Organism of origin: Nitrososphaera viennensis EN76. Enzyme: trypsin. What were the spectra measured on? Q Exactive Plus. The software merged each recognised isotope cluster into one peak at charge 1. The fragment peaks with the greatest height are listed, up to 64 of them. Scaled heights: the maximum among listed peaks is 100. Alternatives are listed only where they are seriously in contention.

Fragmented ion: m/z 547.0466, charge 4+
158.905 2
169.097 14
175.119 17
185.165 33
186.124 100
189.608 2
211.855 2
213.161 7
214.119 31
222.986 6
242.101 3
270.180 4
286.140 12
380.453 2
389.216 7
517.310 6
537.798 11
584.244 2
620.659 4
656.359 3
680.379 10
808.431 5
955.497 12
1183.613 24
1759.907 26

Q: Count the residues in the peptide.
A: The peptide is 18 residues long.

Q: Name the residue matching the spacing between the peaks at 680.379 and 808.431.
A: With a residue mass of 128.059, glutamine (Q) matches the gap of 128.052.

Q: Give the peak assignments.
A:
175.12 y1
389.22 y3
517.31 y4
680.38 y5
808.43 y6
955.50 y7
1183.61 y9
656.36 y10++
1759.91 y14
214.12 b2
186.12 a2
185.17 VI-CO internal
213.16 VI internal
270.18 IVG internal
286.14 GLD internal

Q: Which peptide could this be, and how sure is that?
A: NVIVGLDYKDIFQYKVDR, 99%